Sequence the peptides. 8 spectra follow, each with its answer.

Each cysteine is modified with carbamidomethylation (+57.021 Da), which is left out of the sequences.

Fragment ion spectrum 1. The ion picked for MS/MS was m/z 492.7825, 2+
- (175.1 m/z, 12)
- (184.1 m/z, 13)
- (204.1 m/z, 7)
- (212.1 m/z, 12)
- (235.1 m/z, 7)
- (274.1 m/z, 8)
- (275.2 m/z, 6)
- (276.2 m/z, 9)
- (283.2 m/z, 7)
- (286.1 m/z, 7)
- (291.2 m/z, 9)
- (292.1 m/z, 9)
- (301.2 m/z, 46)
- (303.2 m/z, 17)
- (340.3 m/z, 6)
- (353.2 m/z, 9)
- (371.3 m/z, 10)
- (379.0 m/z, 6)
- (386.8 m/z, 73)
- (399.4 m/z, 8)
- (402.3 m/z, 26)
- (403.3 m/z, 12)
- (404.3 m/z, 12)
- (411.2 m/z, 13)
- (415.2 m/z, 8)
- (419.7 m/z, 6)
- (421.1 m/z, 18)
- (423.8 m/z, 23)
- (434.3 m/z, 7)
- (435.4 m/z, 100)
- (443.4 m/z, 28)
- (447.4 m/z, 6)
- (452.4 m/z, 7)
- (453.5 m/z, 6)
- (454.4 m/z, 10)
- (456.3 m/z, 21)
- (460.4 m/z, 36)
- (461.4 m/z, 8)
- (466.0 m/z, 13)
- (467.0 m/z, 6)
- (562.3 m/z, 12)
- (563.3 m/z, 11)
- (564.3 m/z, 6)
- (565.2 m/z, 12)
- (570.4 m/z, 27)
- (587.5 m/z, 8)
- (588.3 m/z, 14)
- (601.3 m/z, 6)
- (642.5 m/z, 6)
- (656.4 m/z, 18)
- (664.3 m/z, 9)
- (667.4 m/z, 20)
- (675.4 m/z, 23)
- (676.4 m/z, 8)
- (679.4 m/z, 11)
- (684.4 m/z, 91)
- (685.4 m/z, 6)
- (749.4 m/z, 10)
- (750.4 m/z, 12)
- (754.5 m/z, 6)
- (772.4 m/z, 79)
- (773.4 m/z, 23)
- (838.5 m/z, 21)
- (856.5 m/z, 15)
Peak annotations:
* 204.1 = y2
* 301.2 = y3
* 415.2 = y4
* 642.5 = y6
* 371.3 = y7^2
* 456.3 = b4
* 570.4 = b5
* 684.4 = b6
* 838.5 = b8
* 283.2 = y3-H2O
* 667.4 = b6-NH3
* 656.4 = a6
* 685.4 = b6+i
Peptide: RSVLNNPGK
Confidence: 99%
Bonds covered: 7 of 8 | Order not shown by the fragments: R1-S2

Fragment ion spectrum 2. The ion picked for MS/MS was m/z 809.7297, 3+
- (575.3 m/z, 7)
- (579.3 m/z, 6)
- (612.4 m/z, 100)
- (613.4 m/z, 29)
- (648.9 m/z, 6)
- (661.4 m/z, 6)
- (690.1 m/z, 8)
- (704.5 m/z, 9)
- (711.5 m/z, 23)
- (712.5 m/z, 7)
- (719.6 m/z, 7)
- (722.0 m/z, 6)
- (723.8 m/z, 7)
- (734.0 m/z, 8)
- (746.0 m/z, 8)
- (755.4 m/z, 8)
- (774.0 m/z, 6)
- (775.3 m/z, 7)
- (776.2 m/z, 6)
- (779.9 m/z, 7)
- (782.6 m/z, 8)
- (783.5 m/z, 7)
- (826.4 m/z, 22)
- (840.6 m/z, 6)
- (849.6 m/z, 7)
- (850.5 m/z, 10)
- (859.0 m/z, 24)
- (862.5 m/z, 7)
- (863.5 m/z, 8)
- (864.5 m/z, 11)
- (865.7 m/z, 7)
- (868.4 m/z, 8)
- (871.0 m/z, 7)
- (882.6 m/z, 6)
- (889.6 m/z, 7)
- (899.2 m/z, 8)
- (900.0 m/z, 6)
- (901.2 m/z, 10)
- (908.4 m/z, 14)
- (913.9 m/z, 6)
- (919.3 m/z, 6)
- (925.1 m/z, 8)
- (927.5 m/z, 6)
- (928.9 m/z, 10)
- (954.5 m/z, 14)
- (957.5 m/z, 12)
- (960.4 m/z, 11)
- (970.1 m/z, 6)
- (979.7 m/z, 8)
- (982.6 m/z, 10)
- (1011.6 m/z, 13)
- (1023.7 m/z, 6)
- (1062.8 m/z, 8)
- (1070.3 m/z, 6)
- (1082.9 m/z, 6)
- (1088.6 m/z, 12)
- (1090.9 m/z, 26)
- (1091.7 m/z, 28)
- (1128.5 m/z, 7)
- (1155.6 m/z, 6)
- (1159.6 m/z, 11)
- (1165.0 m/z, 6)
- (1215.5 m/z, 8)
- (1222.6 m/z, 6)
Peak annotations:
* 612.4 = y5
* 711.5 = y6
* 826.4 = y7
* 954.5 = y8
* 1011.6 = y9
* 868.4 = y16^2
* 925.1 = y17^2
* 982.6 = y18^2
* 1062.8 = y19^2
* 1090.9 = y20^2
* 579.3 = b5
* 1128.5 = b10
* 1215.5 = b11
* 859.0 = b16^2
* 908.4 = b17^2
* 613.4 = y5+i
* 712.5 = y6+i
Peptide: VFGCDLGEHLSNSGQDVPQVLR
Confidence: 99%
Bonds covered: 12 of 21 | Order not shown by the fragments: V1-F2, G7-L10, N12-S13, P18-R22

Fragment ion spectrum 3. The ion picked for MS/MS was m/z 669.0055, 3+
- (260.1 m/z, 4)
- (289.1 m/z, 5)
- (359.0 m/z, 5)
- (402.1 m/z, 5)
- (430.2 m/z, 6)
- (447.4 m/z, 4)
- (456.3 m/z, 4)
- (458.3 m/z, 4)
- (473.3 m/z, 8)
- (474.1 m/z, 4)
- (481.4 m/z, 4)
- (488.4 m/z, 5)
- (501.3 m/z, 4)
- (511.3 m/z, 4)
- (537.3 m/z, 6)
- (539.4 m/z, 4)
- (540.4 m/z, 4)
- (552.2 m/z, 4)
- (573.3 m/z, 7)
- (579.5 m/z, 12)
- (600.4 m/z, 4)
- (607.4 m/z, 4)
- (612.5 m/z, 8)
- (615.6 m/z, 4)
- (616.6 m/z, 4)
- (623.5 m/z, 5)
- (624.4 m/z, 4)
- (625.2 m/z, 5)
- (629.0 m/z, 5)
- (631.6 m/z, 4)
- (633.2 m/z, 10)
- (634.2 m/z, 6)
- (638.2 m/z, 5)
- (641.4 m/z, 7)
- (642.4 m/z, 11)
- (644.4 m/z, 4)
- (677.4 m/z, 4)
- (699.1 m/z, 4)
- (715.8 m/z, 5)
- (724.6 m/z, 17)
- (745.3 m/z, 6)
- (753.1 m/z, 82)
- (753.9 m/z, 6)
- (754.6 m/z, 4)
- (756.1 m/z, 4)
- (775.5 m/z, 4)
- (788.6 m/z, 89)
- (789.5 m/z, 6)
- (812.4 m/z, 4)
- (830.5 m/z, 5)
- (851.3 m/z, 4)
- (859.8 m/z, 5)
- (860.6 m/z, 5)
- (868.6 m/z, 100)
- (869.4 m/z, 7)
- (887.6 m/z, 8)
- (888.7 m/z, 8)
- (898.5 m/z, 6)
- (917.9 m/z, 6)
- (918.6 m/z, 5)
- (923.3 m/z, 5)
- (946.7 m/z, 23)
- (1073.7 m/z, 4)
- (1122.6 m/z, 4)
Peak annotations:
* 488.4 = y4
* 644.4 = y5
* 830.5 = y7
* 887.6 = y8
* 1073.7 = y9
* 537.3 = y9^2
* 724.6 = y13^2
* 753.1 = y14^2
* 788.6 = y15^2
* 868.6 = y16^2
* 946.7 = y18^2
* 430.2 = b4
* 501.3 = b5
* 260.1 = y2-H2O
* 473.3 = a5
* 579.5 = b12-H2O^2 or y16^3
Peptide: LGVCAGESSAWGSVRPLMK
Confidence: 99%
Bonds covered: 10 of 18 | Order not shown by the fragments: G2-V3, E7-A10, S13-V14, P16-K19

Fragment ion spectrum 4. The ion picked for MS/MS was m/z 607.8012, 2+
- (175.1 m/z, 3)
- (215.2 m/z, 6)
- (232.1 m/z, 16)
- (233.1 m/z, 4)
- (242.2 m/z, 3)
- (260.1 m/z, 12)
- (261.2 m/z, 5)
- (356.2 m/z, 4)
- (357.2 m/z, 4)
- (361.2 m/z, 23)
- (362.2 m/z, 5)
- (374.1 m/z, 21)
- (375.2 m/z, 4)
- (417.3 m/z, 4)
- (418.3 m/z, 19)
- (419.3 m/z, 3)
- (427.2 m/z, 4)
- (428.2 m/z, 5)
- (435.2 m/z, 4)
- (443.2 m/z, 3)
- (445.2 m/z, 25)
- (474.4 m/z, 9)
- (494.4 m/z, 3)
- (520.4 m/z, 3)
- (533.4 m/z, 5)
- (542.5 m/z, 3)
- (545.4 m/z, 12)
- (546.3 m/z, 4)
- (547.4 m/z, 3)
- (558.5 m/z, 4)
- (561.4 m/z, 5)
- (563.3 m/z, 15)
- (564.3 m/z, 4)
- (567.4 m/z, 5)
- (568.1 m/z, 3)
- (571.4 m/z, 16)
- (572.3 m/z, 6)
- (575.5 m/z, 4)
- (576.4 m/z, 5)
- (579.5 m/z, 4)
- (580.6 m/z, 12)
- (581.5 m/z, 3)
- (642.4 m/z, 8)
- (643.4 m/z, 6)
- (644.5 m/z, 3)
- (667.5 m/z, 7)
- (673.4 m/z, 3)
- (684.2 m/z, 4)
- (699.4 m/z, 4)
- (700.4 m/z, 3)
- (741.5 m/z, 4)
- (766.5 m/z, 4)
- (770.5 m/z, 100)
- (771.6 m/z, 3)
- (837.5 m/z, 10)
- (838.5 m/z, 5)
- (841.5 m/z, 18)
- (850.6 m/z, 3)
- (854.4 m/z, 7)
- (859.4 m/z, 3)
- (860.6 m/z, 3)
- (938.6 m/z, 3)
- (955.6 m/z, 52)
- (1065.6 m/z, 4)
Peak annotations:
* 175.1 = y1
* 361.2 = y3
* 474.4 = y4
* 545.4 = y5
* 673.4 = y6
* 770.5 = y7
* 841.5 = y8
* 955.6 = y9
* 260.1 = b2
* 374.1 = b3
* 445.2 = b4
* 854.4 = b8
* 938.6 = y9-NH3
* 242.2 = b2-H2O
* 356.2 = b3-H2O
* 427.2 = b4-H2O
* 428.2 = b4-NH3
* 837.5 = b8-NH3
* 232.1 = a2
* 362.2 = y3+i
* 375.2 = b3+i
* 546.3 = y5+i
* 771.6 = y7+i
* 838.5 = b8-NH3+i
Peptide: CVNAPQAIADR
Confidence: 99%
Bonds covered: 8 of 10 | Order not shown by the fragments: C1-V2, A9-D10

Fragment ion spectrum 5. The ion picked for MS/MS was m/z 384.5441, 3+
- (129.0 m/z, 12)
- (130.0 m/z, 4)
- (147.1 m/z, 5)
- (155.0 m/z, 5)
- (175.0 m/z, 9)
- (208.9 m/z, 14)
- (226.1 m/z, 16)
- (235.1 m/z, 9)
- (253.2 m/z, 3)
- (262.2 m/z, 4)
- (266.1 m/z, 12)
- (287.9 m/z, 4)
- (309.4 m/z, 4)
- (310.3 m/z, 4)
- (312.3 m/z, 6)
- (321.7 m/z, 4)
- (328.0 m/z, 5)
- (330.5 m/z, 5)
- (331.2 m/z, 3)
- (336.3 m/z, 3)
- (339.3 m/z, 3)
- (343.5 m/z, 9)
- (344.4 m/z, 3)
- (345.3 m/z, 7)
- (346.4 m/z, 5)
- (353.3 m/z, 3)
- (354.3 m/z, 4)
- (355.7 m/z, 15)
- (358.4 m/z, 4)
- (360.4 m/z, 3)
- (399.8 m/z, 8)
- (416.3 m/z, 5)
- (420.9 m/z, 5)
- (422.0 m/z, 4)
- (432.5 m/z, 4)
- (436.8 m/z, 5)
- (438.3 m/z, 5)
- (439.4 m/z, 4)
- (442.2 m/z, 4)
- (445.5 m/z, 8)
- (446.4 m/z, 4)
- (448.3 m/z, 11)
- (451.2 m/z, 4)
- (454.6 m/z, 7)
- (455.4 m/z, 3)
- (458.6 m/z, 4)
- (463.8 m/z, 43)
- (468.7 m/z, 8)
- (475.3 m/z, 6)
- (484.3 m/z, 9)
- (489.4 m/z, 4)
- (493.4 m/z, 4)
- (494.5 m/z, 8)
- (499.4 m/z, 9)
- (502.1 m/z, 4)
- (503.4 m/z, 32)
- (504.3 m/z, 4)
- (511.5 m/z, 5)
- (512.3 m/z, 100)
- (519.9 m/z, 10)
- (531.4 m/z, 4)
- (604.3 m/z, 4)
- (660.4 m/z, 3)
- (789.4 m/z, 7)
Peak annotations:
* 147.1 = y1
* 416.3 = y3
* 208.9 = y3^2
* 531.4 = y4
* 266.1 = y4^2
* 660.4 = y5
* 789.4 = y6
* 463.8 = y7^2
* 512.3 = y8^2
* 226.1 = b2
* 503.4 = b8^2
* 129.0 = y1-H2O
Peptide: KPHEEDRLK
Confidence: 99%
Bonds covered: 7 of 8 | Organism: Mus musculus | Order not shown by the fragments: R7-L8

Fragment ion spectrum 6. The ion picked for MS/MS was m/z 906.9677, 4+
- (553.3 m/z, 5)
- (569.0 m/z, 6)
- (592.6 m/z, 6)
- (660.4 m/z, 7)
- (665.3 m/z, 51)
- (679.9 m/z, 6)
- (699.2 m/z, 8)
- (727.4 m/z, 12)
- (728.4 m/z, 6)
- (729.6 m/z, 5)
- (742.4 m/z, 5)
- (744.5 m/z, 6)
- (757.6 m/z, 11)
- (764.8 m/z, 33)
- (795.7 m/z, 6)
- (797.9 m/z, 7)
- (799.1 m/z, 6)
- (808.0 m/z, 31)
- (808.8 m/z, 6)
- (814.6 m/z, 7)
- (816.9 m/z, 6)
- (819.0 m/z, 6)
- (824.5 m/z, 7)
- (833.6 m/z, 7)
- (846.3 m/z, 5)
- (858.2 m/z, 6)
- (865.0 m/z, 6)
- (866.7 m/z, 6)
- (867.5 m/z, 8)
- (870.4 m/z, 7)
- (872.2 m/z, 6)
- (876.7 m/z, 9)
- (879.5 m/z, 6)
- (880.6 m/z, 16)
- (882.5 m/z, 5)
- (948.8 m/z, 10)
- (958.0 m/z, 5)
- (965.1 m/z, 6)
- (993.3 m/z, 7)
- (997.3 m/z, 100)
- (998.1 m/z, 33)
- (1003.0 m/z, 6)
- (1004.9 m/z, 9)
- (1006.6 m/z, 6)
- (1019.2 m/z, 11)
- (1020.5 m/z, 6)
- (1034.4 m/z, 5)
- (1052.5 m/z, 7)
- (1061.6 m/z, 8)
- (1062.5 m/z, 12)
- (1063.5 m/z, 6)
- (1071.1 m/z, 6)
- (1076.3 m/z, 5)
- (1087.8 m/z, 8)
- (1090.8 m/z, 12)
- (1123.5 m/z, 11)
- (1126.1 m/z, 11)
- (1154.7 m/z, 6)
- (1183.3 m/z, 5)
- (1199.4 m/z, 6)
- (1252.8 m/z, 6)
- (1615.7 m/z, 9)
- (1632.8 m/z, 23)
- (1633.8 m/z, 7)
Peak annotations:
* 764.8 = y16^2
* 808.0 = y17^2
* 948.8 = y20^2
* 997.3 = y21^2
* 665.3 = y21^3
* 1004.9 = y33^3
* 727.4 = b6
* 814.6 = b7
* 1632.8 = b17
* 1615.7 = b17-NH3
* 1061.6 = y22^2 or a10
* 728.4 = b6+i
* 1633.8 = b17+i
Peptide: QDALWISTSSAGTGGAEPPALSPAPASPARPVSPAPGR
Confidence: 90%
Bonds covered: 7 of 37 | Organism: Mus musculus | Order not shown by the fragments: Q1-W5, T8-E17, P19-L21, P23-R38

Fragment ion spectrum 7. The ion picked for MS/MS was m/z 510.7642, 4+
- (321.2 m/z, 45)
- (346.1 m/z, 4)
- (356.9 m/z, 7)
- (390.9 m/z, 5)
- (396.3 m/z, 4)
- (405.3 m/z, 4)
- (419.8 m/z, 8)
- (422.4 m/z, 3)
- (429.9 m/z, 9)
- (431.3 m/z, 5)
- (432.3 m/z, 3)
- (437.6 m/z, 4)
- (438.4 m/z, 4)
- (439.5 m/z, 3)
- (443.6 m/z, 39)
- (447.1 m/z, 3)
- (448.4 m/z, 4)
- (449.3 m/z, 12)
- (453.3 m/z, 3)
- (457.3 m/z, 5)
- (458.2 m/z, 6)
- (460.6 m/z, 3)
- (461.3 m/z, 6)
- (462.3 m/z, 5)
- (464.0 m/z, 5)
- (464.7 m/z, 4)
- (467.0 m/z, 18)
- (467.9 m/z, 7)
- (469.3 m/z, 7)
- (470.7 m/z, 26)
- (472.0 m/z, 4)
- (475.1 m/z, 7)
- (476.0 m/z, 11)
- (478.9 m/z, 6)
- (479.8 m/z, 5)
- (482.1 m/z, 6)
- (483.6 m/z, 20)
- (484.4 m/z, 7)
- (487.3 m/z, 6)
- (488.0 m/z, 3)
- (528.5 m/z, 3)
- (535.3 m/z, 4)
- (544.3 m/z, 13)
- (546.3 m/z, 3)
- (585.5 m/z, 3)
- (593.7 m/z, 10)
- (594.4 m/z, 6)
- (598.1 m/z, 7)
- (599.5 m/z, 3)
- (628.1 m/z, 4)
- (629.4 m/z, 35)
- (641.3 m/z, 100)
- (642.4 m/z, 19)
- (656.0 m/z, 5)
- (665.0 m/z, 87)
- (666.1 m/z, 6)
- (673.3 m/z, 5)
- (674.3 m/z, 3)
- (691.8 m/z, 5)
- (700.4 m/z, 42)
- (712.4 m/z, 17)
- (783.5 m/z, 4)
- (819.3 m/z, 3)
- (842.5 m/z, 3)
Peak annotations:
* 487.3 = y5
* 641.3 = y7
* 321.2 = y7^2
* 712.4 = y8
* 783.5 = y9
* 673.3 = b6
* 593.7 = b10^2
* 629.4 = b11^2
* 665.0 = b12^2
* 443.6 = b12^3
* 700.4 = b13^2
* 469.3 = y5-H2O
* 544.3 = y6 or b5
* 642.4 = y7+i
Peptide: KDTQAEKQEQAAAPGPAATK
Confidence: 90%
Bonds covered: 6 of 19 | Organism: Mus musculus | Order not shown by the fragments: K1-E6, K7-Q10, P14-G15, P16-K20

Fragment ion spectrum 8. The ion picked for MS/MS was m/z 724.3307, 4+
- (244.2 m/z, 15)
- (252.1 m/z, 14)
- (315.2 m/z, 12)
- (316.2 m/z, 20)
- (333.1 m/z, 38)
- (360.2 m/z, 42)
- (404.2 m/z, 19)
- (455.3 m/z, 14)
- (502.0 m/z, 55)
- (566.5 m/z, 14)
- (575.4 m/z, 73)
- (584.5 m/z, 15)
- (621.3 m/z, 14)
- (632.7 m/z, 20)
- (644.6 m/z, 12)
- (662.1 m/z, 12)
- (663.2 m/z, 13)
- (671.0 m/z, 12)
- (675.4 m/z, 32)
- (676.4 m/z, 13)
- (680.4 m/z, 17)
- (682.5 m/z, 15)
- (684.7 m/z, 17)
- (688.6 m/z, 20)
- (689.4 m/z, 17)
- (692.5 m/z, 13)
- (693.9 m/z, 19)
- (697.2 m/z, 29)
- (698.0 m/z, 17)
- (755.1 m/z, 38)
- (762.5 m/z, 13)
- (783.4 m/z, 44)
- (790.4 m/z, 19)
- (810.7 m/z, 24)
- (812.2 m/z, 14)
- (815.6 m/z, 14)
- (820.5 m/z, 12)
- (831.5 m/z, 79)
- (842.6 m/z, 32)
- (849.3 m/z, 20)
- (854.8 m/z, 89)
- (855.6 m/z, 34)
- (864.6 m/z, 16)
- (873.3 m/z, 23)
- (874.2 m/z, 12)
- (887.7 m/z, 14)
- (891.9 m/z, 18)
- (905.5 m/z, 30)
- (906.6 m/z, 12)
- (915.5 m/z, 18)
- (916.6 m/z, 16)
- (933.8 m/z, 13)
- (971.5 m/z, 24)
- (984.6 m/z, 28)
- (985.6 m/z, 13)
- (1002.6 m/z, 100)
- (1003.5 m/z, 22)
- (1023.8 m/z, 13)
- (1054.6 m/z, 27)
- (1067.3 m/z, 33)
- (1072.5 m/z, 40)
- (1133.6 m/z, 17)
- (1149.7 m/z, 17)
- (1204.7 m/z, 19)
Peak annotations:
* 675.4 = y6
* 790.4 = y7
* 905.5 = y8
* 1002.6 = y9
* 502.0 = y9^2
* 1149.7 = y10
* 575.4 = y10^2
* 755.1 = y13^2
* 1023.8 = y18^2
* 1067.3 = y19^2
* 783.4 = y21^3
* 812.2 = y22^3
* 333.1 = b3
* 404.2 = b4
* 762.5 = b8
* 849.3 = b9
* 693.9 = b14^2
* 873.3 = b17^2
* 984.6 = y9-H2O
* 315.2 = b3-H2O
* 316.2 = b3-NH3
* 864.6 = b17-H2O^2
* 831.5 = y23^3 or b9-H2O
* 854.8 = y15^2 or y24^3
* 676.4 = y6+i
* 906.6 = y8+i
* 985.6 = y9-H2O+i
* 1003.5 = y9+i
Peptide: M(+15.99)GQAGSTISNSHAQPFDFPDDSQNAKK
Confidence: 99%
Bonds covered: 12 of 26 | Organism: Mus musculus | Order not shown by the fragments: M1-Q3, T7-I8, N10-Q14, P15-D17, S22-K27

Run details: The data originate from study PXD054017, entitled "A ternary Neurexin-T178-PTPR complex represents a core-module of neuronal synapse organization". Species in the dataset: Mus musculus and Rattus norvegicus. Recorded for this sample: material: brain membrane fraction; treatment: affinity purification with anti-NRX1A; method: Orbitrap Elite, CID top10. Cleaved with trypsin. Fragments were measured at unit resolution, so match them within 0.5 m/z.